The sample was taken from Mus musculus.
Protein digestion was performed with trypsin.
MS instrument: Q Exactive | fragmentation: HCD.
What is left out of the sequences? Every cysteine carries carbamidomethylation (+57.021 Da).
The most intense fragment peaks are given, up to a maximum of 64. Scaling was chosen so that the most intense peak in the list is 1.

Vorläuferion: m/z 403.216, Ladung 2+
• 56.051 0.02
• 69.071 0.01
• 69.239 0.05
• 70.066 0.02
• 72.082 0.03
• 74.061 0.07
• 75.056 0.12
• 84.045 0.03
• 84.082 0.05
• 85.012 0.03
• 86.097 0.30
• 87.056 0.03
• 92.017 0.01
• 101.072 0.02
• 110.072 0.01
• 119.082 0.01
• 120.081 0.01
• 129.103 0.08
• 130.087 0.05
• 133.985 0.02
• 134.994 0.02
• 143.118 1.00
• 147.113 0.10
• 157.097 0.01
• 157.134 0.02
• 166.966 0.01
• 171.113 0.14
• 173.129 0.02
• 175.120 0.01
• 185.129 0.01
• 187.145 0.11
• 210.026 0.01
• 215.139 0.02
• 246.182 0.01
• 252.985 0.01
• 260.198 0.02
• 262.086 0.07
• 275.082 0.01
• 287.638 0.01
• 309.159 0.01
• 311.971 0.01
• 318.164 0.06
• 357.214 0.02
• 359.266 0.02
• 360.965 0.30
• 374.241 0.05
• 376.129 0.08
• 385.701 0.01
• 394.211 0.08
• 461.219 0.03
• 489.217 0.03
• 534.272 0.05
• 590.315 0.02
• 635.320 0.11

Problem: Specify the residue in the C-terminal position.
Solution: K, lysine.

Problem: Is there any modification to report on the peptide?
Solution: Modifications to report: none.

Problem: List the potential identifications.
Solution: GITCNIK
Probability: 99%

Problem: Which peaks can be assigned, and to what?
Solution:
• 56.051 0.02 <?>
• 69.071 0.01 <?>
• 69.239 0.05 <?>
• 70.066 0.02 <?>
• 72.082 0.03 <?>
• 74.061 0.07 <imm T>
• 75.056 0.12 <?>
• 84.045 0.03 <?>
• 84.082 0.05 <imm K-17>
• 85.012 0.03 <?>
• 86.097 0.30 <imm L/I>
• 87.056 0.03 <imm N>
• 92.017 0.01 <?>
• 101.072 0.02 <?>
• 110.072 0.01 <?>
• 119.082 0.01 <?>
• 120.081 0.01 <?>
• 129.103 0.08 <y1-18>
• 130.087 0.05 <y1-17>
• 133.985 0.02 <?>
• 134.994 0.02 <?>
• 143.118 1.00 <a2>
• 147.113 0.10 <y1>
• 157.097 0.01 <?>
• 157.134 0.02 <?>
• 166.966 0.01 <?>
• 171.113 0.14 <b2>
• 173.129 0.02 <?>
• 175.120 0.01 <?>
• 185.129 0.01 <?>
• 187.145 0.11 <internal IT-28>
• 210.026 0.01 <?>
• 215.139 0.02 <internal IT>
• 246.182 0.01 <?>
• 252.985 0.01 <?>
• 260.198 0.02 <y2>
• 262.086 0.07 <internal TC>
• 275.082 0.01 <internal CN>
• 287.638 0.01 <?>
• 309.159 0.01 <y5-18(2+)>
• 311.971 0.01 <?>
• 318.164 0.06 <y5(2+)>
• 357.214 0.02 <y3-17>
• 359.266 0.02 <?>
• 360.965 0.30 <?>
• 374.241 0.05 <y3>
• 376.129 0.08 <internal TCN>
• 385.701 0.01 <?>
• 394.211 0.08 <prec-18(2+)>
• 461.219 0.03 <?>
• 489.217 0.03 <internal ITCN>
• 534.272 0.05 <y4>
• 590.315 0.02 <?>
• 635.320 0.11 <y5>

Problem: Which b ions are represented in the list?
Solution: b2.

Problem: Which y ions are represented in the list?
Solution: y1, y2, y3, y4 and y5.

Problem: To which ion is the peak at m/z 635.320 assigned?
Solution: The peak at m/z 635.320 is y5: the last 5 residues (TCNIK), charge 1+.

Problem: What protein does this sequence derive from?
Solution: ATP-binding cassette sub-family C member 2 (Abcc2, Q8VI47), residues 1317 to 1323 (not unique: other genes encoding it, 1).